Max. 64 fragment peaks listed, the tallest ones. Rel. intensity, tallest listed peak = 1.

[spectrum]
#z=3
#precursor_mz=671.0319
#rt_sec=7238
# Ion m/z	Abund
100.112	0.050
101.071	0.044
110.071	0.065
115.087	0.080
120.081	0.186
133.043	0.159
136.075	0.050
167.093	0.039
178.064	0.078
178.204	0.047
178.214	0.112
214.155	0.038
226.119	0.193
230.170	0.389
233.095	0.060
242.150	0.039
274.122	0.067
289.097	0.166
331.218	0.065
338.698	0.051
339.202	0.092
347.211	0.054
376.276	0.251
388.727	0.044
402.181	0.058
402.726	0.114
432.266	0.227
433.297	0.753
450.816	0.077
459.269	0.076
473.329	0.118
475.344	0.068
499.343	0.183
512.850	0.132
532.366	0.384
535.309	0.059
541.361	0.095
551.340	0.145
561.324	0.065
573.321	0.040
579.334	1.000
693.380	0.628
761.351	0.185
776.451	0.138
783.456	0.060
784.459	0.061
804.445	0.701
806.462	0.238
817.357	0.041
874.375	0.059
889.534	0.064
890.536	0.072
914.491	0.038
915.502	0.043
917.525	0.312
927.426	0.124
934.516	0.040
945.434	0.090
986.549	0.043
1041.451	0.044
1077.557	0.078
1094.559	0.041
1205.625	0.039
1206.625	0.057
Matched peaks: none
Proposed peptide: no peptide assigned

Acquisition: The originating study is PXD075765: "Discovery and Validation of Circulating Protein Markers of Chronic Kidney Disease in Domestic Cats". The sample was prepared from Felis catus. Digestion enzyme: trypsin. Tandem mass spectra were obtained on Orbitrap Fusion Lumos.